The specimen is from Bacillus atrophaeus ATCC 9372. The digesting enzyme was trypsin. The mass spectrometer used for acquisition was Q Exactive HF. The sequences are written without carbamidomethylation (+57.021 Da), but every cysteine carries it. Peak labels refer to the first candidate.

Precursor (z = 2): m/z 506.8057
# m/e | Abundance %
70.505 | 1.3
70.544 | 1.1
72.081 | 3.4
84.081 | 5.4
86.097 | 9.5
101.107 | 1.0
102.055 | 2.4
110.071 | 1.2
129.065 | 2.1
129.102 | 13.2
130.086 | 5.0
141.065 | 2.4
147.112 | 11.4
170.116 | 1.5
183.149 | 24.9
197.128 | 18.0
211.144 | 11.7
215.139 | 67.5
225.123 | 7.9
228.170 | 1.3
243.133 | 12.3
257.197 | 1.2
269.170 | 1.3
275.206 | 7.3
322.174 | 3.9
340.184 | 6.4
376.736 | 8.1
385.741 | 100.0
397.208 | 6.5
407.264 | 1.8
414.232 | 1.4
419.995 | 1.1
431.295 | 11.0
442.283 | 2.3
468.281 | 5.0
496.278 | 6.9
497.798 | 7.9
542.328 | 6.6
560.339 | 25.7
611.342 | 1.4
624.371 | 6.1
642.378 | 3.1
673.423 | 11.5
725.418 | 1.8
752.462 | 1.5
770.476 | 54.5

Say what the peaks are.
{"147.112": "y1 +K", "275.206": "y2 +K", "431.295": "y4 +GV", "560.339": "y5 +E", "673.423": "y6 +I", "770.476": "y7 +P", "385.741": "y7++", "442.283": "y8++ +L", "243.133": "b2 +EL", "340.184": "b3 +P", "129.102": "y1-H2O", "130.086": "y1-NH3", "257.197": "y2-H2O", "542.328": "y5-H2O", "752.462": "y7-H2O", "376.736": "y7-H2O++", "225.123": "b2-H2O", "322.174": "b3-H2O", "102.055": "a1", "215.139": "a2", "497.798": "prec-H2O++", "183.149": "internal-LP-CO", "211.144": "internal-LP", "228.170": "internal-VK", "397.208": "internal-PIEG", "414.232": "internal-EGVK", "496.278": "internal-PIEGV", "624.371": "internal-PIEGVK", "72.081": "immonium V", "84.081": "immonium K-NH3", "86.097": "immonium L/I", "101.107": "immonium K"}

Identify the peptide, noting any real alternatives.
ELPIEGVKK
ID confidence: 99%